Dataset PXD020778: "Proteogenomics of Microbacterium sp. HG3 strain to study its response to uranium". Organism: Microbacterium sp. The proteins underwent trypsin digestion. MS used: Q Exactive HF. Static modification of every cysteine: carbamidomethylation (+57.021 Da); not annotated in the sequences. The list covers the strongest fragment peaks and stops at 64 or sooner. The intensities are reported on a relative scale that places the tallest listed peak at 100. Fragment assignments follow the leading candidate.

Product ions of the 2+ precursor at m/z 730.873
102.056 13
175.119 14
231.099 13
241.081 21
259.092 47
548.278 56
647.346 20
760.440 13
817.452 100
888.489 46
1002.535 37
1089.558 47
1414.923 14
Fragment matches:
- y1 +R, 175.119
- y5, 548.278
- y6 +V, 647.346
- y7 +L, 760.440
- y8 +G, 817.452
- y9 +A, 888.489
- y10 +N, 1002.535
- y11 +S, 1089.558
- b2 +EE, 259.092
- b2-H2O, 241.081
- a1, 102.056
- a2, 231.099
Top hit: EELSNAGLVSTGQR (prob. 99%)
PTMs: none
Formula: C59H101N19O24
Monoisotopic mass: 1459.7267 Da
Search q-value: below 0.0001